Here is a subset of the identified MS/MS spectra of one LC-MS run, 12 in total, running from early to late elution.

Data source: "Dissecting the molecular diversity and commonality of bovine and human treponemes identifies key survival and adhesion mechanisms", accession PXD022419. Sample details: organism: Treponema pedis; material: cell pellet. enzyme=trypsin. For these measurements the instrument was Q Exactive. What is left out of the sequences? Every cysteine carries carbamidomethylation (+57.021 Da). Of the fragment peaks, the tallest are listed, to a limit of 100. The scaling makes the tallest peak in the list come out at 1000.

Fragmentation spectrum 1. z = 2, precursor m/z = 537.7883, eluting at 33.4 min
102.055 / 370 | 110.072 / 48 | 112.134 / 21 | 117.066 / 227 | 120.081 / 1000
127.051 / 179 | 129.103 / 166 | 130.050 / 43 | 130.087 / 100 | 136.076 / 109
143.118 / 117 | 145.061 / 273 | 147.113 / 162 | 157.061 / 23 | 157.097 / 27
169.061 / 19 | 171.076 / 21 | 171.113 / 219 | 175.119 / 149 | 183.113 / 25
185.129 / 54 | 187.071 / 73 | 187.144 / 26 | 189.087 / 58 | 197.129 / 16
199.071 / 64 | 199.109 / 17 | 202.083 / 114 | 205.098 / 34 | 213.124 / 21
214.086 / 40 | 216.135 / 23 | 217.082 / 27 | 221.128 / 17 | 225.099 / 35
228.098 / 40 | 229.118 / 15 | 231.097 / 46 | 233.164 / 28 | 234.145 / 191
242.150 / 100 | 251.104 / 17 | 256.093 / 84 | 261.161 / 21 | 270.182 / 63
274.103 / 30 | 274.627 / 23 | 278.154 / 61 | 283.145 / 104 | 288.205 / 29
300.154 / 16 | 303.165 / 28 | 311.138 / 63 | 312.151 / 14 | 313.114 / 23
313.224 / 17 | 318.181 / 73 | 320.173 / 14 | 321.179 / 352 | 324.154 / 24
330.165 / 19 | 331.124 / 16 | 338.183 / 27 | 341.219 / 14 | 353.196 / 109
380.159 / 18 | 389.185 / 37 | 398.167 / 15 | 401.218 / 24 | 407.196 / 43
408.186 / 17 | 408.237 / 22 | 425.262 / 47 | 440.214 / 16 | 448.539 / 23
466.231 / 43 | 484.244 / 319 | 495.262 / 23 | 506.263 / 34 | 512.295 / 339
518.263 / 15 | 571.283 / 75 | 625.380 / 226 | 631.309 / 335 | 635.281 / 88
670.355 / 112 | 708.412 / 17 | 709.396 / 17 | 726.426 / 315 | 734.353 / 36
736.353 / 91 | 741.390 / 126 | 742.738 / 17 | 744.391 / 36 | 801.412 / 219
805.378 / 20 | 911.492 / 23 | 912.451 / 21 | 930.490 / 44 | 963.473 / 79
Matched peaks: 175.119 is y1 +R | 288.205 is y2 +L | 425.262 is y3 +H | 512.295 is y4 +S | 625.380 is y5 +I | 726.426 is y6 +T | 145.061 is b2 +SG | 202.083 is b3 +G | 408.237 is y3-NH3 | 708.412 is y6-H2O | 709.396 is y6-NH3 | 127.051 is b2-H2O | 117.066 is a2 | 320.173 is int. ISH-H2O | 338.183 is int. ISH | 110.072 is immonium H | 120.081 is immonium F
Possible identities:
  SGGFTISHLR	confident, 99%
Another precursor seems to contribute: GSEGLFYSSK, 2+, precursor 537.76. Ions: 147.113 is y1 | 234.145 is y2 | 274.103 is b3 | 321.179 is y3 | 331.124 is b4 | 484.244 is y4 | 631.309 is y5 | 744.391 is y6 | 801.412 is y7

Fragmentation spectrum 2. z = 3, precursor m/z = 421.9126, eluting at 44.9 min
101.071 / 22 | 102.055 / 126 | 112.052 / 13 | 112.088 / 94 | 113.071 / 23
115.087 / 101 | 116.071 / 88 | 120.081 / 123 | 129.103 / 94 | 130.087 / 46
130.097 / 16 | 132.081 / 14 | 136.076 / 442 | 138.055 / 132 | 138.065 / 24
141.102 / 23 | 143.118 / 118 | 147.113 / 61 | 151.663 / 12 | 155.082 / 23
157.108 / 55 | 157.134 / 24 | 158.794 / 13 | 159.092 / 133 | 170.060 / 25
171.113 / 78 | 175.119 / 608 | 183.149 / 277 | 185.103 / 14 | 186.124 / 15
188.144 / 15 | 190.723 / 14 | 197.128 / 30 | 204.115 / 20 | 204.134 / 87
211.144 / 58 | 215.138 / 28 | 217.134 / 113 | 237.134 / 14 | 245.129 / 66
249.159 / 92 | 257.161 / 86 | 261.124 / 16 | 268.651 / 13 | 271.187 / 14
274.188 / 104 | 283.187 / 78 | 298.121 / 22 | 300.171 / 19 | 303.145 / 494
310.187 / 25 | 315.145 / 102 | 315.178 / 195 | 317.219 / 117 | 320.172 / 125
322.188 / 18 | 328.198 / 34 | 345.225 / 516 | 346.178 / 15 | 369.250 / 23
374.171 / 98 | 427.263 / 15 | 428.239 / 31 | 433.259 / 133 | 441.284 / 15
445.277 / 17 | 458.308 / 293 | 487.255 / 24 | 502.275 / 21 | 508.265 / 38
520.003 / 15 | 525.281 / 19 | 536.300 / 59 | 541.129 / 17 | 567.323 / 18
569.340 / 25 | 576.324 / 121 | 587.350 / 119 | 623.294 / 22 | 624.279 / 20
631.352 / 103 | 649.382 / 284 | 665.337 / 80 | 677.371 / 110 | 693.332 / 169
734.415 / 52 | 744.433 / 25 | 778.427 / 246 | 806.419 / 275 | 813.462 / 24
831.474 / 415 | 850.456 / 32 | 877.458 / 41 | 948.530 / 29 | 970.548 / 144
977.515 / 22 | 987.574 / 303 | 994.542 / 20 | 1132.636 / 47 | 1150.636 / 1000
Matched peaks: 175.119 is y1 +R | 274.188 is y2 +V | 345.225 is y3 +A | 458.308 is y4 +I | 587.350 is y5 +E | 734.415 is y6 +F | 831.474 is y7 +P | 987.574 is y8 +R | 1150.636 is y9 +Y | 433.259 is b3 +LYR | 217.134 is b3 2+ | 677.371 is b5 +PF | 806.419 is b6 +E | 157.108 is y1-H2O | 257.161 is y2-NH3 | 328.198 is y3-NH3 | 441.284 is y4-NH3 | 569.340 is y5-H2O | 813.462 is y7-H2O | 970.548 is y8-NH3 | 1132.636 is y9-H2O | 487.255 is b8-NH3 2+ | 536.300 is b9-H2O 2+ | 249.159 is a2 | 649.382 is a5 | 778.427 is a6 | 143.118 is int. AV-CO | 171.113 is int. AV | 245.129 is int. PF | 320.172 is int. YR | 374.171 is int. PFE | 102.055 is immonium E | 112.088 is immonium R-NH3 | 120.081 is immonium F | 136.076 is immonium Y
Possible identities:
  LYRPFEIAVR	confident, 99%

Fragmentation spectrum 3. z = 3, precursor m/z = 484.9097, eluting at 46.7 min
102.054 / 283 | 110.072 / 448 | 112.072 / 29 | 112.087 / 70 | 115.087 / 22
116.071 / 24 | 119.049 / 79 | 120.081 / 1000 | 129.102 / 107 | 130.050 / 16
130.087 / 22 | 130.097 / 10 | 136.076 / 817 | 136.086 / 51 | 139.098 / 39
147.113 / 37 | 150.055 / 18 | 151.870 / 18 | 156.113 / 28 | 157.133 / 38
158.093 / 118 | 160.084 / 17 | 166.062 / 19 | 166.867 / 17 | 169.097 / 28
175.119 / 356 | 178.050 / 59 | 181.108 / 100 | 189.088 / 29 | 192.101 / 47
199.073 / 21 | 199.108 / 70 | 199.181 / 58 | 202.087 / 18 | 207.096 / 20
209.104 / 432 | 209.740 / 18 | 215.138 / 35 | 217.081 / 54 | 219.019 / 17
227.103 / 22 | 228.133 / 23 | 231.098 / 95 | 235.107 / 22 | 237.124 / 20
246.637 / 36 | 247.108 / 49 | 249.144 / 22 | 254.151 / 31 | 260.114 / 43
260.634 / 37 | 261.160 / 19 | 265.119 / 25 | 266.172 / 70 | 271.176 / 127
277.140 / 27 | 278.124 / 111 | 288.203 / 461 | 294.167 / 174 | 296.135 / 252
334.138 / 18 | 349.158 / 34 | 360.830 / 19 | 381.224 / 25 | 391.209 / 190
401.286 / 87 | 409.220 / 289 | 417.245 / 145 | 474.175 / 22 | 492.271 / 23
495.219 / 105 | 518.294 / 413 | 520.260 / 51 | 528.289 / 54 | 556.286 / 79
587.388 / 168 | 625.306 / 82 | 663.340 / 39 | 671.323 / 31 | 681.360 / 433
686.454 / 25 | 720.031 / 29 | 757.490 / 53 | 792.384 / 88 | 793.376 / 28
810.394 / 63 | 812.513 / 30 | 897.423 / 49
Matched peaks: 175.119 is y1 +R | 288.203 is y2 +L | 417.245 is y3 +E | 518.294 is y4 +T | 681.360 is y5 +Y | 810.394 is y6 +E | 897.423 is y7 +S | 209.104 is b2 +HA | 296.135 is b3 +S | 409.220 is b4 +L | 556.286 is b5 +F | 158.093 is y1-NH3 | 271.176 is y2-NH3 | 663.340 is y5-H2O | 792.384 is y6-H2O | 793.376 is y6-NH3 | 278.124 is b3-H2O | 391.209 is b4-H2O | 625.306 is b6-H2O | 181.108 is a2 | 381.224 is a4 | 189.088 is int. SE-CO | 199.073 is int. SE-H2O | 217.081 is int. SE | 231.098 is int. TE | 235.107 is int. FS | 237.124 is int. YT-CO | 247.108 is int. YT-H2O | 261.160 is int. LF | 265.119 is int. YT | 102.054 is immonium E | 110.072 is immonium H | 112.087 is immonium R-NH3 | 120.081 is immonium F | 136.076 is immonium Y
Possible identities:
  HASLFSEYTELR	confident, 99%

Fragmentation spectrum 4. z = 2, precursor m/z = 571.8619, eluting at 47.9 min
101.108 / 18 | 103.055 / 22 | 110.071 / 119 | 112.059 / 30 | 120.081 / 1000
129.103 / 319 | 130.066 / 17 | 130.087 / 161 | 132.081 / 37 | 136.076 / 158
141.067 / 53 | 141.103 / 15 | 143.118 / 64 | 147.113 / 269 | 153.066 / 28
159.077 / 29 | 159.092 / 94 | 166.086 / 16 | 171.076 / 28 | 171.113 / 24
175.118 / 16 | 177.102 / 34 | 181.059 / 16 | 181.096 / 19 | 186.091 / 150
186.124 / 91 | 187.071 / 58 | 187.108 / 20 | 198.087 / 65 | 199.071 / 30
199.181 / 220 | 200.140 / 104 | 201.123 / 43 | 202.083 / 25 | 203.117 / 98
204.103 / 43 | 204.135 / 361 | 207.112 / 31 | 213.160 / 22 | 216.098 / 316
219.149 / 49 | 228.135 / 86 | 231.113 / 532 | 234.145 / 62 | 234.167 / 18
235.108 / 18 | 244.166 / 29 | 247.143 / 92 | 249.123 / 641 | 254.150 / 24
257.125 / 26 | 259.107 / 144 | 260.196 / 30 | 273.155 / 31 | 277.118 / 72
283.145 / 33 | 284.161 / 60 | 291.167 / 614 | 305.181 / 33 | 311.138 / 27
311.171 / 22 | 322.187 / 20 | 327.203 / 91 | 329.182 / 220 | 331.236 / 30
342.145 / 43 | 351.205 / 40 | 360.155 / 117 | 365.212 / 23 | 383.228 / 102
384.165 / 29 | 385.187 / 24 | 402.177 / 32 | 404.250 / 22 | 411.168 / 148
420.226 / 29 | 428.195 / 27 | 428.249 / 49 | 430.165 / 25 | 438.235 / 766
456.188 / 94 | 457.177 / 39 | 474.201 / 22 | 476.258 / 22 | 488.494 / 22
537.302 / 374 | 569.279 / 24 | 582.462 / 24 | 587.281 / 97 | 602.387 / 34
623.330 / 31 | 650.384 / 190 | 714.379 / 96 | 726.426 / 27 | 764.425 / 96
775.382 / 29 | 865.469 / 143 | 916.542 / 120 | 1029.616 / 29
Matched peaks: 147.113 is y1 +K | 260.196 is y2 +L | 331.236 is y3 +A | 602.387 is y6 +GTL | 916.542 is y9 +SNL | 1029.616 is y10 +I | 428.249 is b4 | 129.103 is y1-H2O | 130.087 is y1-NH3 | 199.181 is a2 | 101.108 is immonium K
Possible identities:
  IISNLGTLALK	fairly confident, 90%
Another precursor seems to contribute: EFTNLVFSGK, 2+, precursor 571.30. Ions: 204.135 is y2 | 277.118 is b2 | 291.167 is y3 | 438.235 is y4 | 537.302 is y5 | 650.384 is y6 | 764.425 is y7

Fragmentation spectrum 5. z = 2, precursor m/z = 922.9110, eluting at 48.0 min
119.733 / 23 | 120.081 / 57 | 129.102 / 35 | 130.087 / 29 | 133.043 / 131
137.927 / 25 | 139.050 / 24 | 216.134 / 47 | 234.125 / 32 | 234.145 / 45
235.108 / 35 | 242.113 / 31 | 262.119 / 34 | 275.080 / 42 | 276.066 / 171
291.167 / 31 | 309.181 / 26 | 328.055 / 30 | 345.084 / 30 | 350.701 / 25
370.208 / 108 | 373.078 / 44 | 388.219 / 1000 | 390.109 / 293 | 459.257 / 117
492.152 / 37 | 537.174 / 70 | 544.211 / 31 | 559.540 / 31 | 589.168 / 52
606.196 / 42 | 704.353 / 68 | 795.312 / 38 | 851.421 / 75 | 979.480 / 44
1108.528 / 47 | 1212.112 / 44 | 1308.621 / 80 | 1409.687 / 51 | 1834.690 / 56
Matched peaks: 234.145 is y2 +SK | 291.167 is y3 +G | 388.219 is y4 +P | 459.257 is y5 +A | 704.353 is y8 +GTS | 851.421 is y9 +F | 979.480 is y10 +Q | 1108.528 is y11 +E | 1308.621 is y13 +SI | 276.066 is b2 +CD | 390.109 is b3 +N | 537.174 is b4 +F | 129.102 is y1-H2O | 130.087 is y1-NH3 | 216.134 is y2-H2O | 370.208 is y4-H2O | 373.078 is b3-NH3 | 606.196 is b5-H2O | 133.043 is a1 | 234.125 is int. NF-CO | 235.108 is int. FS | 242.113 is int. PGS | 262.119 is int. NF | 120.081 is immonium F
Possible identities:
  CDNFSIEQFGTSAPGSK	confident, 99%

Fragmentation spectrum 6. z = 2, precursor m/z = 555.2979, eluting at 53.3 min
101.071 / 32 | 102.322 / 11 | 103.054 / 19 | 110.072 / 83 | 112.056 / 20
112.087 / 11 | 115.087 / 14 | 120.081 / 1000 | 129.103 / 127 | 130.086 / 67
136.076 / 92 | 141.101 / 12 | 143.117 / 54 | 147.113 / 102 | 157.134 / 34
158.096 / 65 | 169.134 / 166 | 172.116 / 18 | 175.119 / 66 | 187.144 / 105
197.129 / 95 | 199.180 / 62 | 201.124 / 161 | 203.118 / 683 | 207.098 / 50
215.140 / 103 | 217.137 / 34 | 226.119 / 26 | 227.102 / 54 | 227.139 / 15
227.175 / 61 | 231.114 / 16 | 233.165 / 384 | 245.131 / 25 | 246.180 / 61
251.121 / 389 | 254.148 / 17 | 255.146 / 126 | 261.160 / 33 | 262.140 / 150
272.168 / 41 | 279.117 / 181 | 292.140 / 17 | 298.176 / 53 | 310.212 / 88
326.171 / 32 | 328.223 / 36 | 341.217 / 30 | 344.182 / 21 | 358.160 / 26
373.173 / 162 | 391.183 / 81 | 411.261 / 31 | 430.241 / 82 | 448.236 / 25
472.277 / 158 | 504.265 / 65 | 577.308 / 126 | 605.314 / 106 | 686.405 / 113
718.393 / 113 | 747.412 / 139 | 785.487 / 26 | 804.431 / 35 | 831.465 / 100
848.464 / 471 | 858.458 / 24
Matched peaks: 147.113 is y1 +K | 262.140 is y2 +D | 391.183 is y3 +E | 504.265 is y4 +I | 605.314 is y5 +T | 718.393 is y6 +L | 279.117 is b2 +FM | 848.464 is b7 | 129.103 is y1-H2O | 130.086 is y1-NH3 | 373.173 is y3-H2O | 251.121 is a2 | 187.144 is int. LT-CO | 197.129 is int. LT-H2O | 199.180 is int. IL-CO | 215.140 is int. LT | 217.137 is int. MI-CO | 227.175 is int. IL | 245.131 is int. MI | 310.212 is int. ILT-H2O | 326.171 is int. TIE-H2O | 328.223 is int. ILT | 344.182 is int. TIE | 358.160 is int. IED | 120.081 is immonium F
Possible identities:
  FMILTIEDK	confident, 99%

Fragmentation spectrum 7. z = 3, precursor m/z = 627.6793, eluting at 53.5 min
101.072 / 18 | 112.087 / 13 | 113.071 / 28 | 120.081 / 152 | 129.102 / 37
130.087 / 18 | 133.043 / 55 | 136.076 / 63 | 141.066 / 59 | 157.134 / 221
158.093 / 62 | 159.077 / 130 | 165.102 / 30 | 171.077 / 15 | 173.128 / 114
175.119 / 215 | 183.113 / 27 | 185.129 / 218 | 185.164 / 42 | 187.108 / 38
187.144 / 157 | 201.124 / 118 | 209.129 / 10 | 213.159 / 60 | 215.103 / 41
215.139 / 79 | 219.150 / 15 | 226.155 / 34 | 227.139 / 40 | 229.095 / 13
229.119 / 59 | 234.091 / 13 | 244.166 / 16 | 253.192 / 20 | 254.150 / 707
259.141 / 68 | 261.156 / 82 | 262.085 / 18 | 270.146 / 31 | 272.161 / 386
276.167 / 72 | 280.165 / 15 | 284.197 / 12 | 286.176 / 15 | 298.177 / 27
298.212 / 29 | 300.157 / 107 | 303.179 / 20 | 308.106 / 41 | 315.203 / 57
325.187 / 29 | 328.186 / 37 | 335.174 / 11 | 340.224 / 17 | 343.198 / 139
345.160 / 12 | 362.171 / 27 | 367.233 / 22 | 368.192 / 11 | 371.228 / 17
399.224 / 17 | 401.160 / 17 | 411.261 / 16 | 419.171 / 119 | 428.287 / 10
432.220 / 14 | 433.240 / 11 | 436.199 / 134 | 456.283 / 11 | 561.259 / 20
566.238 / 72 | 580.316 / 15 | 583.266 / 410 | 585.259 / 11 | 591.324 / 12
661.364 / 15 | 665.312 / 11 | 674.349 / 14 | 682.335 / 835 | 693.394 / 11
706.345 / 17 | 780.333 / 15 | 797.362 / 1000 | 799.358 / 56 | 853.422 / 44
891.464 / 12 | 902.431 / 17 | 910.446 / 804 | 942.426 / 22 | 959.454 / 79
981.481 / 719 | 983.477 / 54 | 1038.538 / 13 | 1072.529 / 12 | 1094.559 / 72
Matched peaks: 175.119 is y1 +R | 303.179 is y2 +Q | 432.220 is y3 +E | 561.259 is y4 +E | 674.349 is y5 +L | 902.431 is y7 +NN | 959.454 is y8 +G | 1072.529 is y9 +L | 213.159 is b2 +IV | 158.093 is y1-NH3 | 942.426 is y8-NH3 | 185.164 is a2 | 101.072 is immonium Q | 112.087 is immonium R-NH3
Possible identities:
  IVIALGGNALGNNLEEQR	fairly confident, 90%
Another precursor seems to contribute: ASLALDVFCTR, 2+, precursor 626.82. Ions: 159.077 is b2 | 272.161 is b3 | 276.167 is y2 | 343.198 is b4 | 436.199 is y3 | 456.283 is b5 | 583.266 is y4 | 682.335 is y5 | 797.362 is y6 | 910.446 is y7 | 981.481 is y8 | 1094.559 is y9

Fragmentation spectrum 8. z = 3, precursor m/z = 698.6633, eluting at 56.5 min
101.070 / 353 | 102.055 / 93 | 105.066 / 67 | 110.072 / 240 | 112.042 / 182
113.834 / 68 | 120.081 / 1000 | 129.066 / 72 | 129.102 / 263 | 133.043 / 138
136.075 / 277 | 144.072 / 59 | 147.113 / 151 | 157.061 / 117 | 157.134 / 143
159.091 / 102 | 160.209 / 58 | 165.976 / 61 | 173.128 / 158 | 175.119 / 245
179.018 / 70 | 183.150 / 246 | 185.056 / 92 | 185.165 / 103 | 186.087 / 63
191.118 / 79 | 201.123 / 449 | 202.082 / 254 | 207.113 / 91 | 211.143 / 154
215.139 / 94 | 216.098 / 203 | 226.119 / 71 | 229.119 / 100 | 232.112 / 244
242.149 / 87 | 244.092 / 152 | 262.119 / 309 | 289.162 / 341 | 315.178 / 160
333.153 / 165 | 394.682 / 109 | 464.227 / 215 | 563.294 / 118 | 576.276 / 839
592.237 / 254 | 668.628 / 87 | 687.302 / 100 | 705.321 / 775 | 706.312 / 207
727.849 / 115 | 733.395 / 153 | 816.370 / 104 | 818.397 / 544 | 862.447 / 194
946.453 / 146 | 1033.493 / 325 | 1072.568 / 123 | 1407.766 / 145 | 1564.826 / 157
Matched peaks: 175.119 is y1 +R | 289.162 is y2 +N | 576.276 is y5 +GTE | 818.397 is y7 +LE | 946.453 is y8 +Q | 1033.493 is y9 +S | 202.082 is b2 +SN | 592.237 is b5 +ENF | 705.321 is b6 +L | 185.056 is b2-NH3 | 201.123 is int. LD-CO | 216.098 is int. QS | 229.119 is int. LD | 242.149 is int. LQ | 244.092 is int. NE | 262.119 is int. NF | 101.070 is immonium Q | 102.055 is immonium E | 120.081 is immonium F
Possible identities:
  SNENFLDLQSQLEGTENR	confident, 99%

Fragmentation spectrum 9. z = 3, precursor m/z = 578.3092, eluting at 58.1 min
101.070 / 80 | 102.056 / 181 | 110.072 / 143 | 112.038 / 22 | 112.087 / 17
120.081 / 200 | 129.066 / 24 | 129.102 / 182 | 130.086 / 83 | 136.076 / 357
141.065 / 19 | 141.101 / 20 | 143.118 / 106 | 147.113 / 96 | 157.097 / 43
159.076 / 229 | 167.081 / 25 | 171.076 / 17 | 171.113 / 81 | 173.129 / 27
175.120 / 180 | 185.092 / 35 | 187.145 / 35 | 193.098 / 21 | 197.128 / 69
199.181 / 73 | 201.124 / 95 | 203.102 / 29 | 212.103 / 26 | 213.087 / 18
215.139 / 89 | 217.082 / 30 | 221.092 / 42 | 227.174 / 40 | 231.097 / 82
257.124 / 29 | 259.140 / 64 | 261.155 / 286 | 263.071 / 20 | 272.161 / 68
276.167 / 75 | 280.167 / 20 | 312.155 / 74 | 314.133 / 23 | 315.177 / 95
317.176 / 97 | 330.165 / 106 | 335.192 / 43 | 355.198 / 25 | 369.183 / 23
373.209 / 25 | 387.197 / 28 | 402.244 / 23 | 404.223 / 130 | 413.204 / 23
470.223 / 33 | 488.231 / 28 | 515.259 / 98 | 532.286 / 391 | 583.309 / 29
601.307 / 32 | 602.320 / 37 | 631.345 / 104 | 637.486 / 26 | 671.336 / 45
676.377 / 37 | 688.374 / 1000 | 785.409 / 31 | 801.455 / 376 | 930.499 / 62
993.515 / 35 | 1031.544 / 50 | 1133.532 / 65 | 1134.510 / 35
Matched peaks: 175.120 is y1 +R | 276.167 is y2 +T | 404.223 is y3 +Q | 532.286 is y4 +Q | 631.345 is y5 +V | 688.374 is y6 +G | 801.455 is y7 +L | 930.499 is y8 +E | 1031.544 is y9 +T | 159.076 is b2 +SA | 272.161 is b3 +L | 373.209 is b4 +T | 488.231 is b5 +D | 601.307 is b6 +L | 259.140 is y2-NH3 | 387.197 is y3-NH3 | 515.259 is y4-NH3 | 671.336 is y6-NH3 | 141.065 is b2-H2O | 355.198 is b4-H2O | 470.223 is b5-H2O | 583.309 is b6-H2O | 785.409 is b8-H2O | 129.102 is int. GV-CO | 143.118 is int. LG-CO | 157.097 is int. GV | 171.113 is int. LG | 185.092 is int. TT-H2O | 187.145 is int. LT-CO | 197.128 is int. LT-H2O | 203.102 is int. TT | 213.087 is int. TE-H2O | 215.139 is int. LT | 217.082 is int. TD | 231.097 is int. TE | 257.124 is int. QQ | 312.155 is int. LTD-H2O | 330.165 is int. LTD | 101.070 is immonium Q | 102.056 is immonium E | 112.087 is immonium R-NH3
Possible identities:
  SALTDLTTELGVQQTR	confident, 99%

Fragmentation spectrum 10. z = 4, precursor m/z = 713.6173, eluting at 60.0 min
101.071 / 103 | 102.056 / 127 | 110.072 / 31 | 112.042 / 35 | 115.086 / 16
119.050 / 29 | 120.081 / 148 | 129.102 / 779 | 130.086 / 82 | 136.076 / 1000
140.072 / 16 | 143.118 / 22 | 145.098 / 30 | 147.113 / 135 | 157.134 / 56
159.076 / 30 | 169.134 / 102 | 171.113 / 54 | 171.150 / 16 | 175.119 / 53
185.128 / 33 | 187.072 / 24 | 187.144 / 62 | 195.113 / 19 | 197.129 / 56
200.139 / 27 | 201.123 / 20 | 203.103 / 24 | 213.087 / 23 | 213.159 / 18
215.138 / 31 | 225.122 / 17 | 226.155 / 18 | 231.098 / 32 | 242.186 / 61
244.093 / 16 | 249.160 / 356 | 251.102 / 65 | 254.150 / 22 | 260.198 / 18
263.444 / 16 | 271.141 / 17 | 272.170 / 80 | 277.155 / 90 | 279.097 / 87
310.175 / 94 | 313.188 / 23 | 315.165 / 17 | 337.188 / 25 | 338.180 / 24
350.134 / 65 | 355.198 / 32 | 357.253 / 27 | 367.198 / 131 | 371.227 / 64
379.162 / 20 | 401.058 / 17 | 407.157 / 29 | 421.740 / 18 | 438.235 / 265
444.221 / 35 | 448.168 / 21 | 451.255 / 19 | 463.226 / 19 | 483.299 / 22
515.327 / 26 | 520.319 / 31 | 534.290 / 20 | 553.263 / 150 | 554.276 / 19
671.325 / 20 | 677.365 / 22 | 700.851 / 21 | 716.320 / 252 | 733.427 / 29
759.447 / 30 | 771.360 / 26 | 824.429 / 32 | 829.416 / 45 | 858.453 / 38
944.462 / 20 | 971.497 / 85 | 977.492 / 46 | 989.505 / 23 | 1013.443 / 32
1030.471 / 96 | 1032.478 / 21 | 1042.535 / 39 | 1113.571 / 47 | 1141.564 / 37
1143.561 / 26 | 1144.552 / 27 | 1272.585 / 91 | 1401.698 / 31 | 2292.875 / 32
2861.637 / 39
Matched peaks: 147.113 is y1 +K | 310.175 is y2 +Y | 367.198 is y3 +G | 438.235 is y4 +A | 553.263 is y5 +D | 716.320 is y6 +Y | 829.416 is y7 +L | 1030.471 is y9 +SN | 1143.561 is y10 +I | 700.851 is y12 2+ +KE | 277.155 is b2 +YL | 759.447 is b7 | 129.102 is y1-H2O | 130.086 is y1-NH3 | 463.226 is y8-H2O 2+ | 1013.443 is y9-NH3 | 421.740 is b8-H2O 2+ | 1141.564 is b20-NH3 2+ | 249.160 is a2 | 159.076 is int. GT | 169.134 is int. PV-CO | 187.072 is int. AD | 197.129 is int. PV | 201.123 is int. IS | 203.103 is int. TT | 213.087 is int. TE-H2O | 226.155 is int. KP | 231.098 is int. TE | 242.186 is int. LK | 244.093 is int. DAG | 251.102 is int. DY-CO | 254.150 is int. PVG | 279.097 is int. DY | 315.165 is int. ISN | 350.134 is int. ADY | 355.198 is int. PVGT | 371.227 is int. IKE | 407.157 is int. YDAG | 534.290 is int. YIKE | 102.056 is immonium E | 136.076 is immonium Y
Possible identities:
  YLKPVGTTEADYIKEISNLYDAGYK	confident, 99%

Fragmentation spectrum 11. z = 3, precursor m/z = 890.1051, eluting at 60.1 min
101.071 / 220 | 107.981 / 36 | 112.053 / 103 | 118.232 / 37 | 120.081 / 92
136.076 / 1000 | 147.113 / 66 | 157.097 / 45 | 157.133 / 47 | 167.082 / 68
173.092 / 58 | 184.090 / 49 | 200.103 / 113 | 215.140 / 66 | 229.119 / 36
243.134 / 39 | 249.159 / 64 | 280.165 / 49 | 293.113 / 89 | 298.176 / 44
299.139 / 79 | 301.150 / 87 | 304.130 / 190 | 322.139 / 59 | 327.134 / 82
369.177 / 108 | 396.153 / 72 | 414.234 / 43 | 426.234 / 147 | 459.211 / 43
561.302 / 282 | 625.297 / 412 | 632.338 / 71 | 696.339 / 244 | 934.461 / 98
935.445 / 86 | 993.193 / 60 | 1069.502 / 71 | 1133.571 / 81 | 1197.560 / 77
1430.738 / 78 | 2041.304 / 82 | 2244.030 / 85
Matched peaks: 147.113 is y1 +K | 625.297 is y5 | 696.339 is y6 +A | 1069.502 is y10 | 1197.560 is y11 +Q | 322.139 is b3 +ASY | 561.302 is y5-CH4SO | 632.338 is y6-CH4SO | 934.461 is y9-CH4SO | 304.130 is b3-H2O | 173.092 is int. TA | 200.103 is int. AQ | 215.140 is int. LT | 280.165 is int. LPS-H2O | 298.176 is int. LPS | 299.139 is int. YY-CO | 301.150 is int. TAQ | 327.134 is int. YY | 414.234 is int. LTAQ | 426.234 is int. QLPS | 101.071 is immonium Q | 120.081 is immonium F | 136.076 is immonium Y
Possible identities:
  ASYYYLTAQLPSIQASSQAPM(+15.99)SFK	fairly confident, 90%

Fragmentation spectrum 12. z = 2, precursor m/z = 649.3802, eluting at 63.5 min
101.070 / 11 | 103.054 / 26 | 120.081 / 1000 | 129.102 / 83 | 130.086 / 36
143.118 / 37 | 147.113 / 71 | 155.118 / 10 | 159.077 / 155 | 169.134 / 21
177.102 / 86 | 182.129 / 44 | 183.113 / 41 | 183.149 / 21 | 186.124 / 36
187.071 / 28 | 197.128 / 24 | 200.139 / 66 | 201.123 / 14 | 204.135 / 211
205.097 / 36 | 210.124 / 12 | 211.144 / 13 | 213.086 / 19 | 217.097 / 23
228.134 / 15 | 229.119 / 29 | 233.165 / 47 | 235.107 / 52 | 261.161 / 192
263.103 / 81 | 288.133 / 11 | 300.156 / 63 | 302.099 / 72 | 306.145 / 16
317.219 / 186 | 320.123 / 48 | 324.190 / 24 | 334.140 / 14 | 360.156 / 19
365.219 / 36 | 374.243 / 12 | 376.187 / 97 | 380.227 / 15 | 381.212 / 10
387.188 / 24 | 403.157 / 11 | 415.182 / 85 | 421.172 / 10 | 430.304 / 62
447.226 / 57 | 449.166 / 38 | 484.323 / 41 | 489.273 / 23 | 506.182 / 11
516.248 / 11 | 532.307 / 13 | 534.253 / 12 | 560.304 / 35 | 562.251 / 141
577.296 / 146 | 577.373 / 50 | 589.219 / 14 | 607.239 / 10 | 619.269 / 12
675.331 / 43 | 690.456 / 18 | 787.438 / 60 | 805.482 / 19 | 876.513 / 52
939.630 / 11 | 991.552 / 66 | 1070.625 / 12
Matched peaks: 147.113 is y1 +K | 365.219 is y3 +FA | 577.296 is y5 +PD | 787.438 is y7 +PI | 1070.625 is y10 +LGI | 228.134 is b2 +QV | 129.102 is y1-H2O | 130.086 is y1-NH3 | 201.123 is y2-NH3 | 210.124 is b2-H2O | 324.190 is b3-NH3 | 380.227 is b4-H2O | 381.212 is b4-NH3 | 101.070 is a1 | 200.139 is a2 | 334.140 is int. DFA | 360.156 is int. PDF | 120.081 is immonium F
Possible identities:
  QVLGIPIPDFAK	fairly confident, 90%
Another precursor seems to contribute: TGFDADIFIIGK, 2+, precursor 648.85. Ions: 159.077 is b2 | 204.135 is y2 | 306.145 is b3 | 317.219 is y3 | 421.172 is b4 | 430.304 is y4 | 577.373 is y5 | 607.239 is b6 | 690.456 is y6 | 805.482 is y7 | 991.552 is y9